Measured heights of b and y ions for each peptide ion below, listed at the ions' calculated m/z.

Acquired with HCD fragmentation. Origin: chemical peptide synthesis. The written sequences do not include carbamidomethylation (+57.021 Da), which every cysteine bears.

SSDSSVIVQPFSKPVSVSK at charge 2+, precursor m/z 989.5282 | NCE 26
563.231	17	b6
616.366	17	y6
676.315	33	b7
903.442	17	b9
1075.615	100	y10
1203.673	33	y11
1302.742	33	y12
1415.826	17	y13

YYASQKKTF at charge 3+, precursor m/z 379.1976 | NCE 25
166.086	9	y1
267.134	6	y2
326.195	1	y5^2
327.134	4	b2
369.711	21	y6^2
395.229	5	y3
405.229	67	y7^2
486.761	100	y8^2
523.324	6	y4
651.382	2	y5
738.414	11	y6
809.452	4	y7

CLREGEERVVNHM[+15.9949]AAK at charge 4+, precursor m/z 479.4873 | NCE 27
147.113	24	y1
218.150	5	y2
287.144	12	y5^2
289.187	17	y3
390.873	38	y10^3
436.222	24	y4
448.223	5	b11^3
452.894	2	y12^3
493.909	33	b12^3
542.921	50	b13^3
547.942	10	y14^3
559.266	5	b4
565.275	10	b9^2
566.600	29	b14^3
573.281	2	y5
585.637	10	y15^3
590.279	29	b15^3
614.809	10	b10^2
671.830	100	b11^2
740.360	19	b12^2
745.330	31	b6